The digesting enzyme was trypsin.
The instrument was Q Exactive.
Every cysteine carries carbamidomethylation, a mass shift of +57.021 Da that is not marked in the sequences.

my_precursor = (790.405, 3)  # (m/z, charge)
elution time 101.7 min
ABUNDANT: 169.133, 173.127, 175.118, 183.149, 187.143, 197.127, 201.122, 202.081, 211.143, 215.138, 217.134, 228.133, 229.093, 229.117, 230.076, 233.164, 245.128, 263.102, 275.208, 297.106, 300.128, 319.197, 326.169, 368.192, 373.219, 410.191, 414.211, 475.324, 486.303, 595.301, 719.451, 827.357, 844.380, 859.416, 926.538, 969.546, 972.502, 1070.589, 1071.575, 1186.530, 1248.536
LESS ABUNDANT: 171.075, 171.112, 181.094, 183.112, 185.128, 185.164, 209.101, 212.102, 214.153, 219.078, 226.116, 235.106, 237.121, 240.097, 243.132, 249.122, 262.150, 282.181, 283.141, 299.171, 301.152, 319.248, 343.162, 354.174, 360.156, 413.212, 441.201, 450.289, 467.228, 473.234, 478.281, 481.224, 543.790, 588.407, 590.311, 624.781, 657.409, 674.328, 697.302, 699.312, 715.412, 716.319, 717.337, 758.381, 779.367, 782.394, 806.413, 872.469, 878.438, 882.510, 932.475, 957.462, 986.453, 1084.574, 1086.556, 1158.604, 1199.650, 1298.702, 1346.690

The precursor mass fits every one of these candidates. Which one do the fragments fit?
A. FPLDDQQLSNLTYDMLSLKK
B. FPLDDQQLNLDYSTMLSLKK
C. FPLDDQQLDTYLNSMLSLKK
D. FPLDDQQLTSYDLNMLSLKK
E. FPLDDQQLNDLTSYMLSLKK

Option E, FPLDDQQLNDLTSYMLSLKK.

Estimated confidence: secure
Peak labels:
217.134 a2+
245.128 b2+
275.208 y2+
326.169 PLD internal
343.162 LND internal
441.201 PLDD internal
473.234 b4+
475.324 y4+
588.407 y5+
716.319 b6+
719.451 y6+
827.357 b7-NH3+
844.380 b7+
882.510 y7+
957.462 b8+
969.546 y8+
1070.589 y9+
1186.530 b10+
1298.702 y11+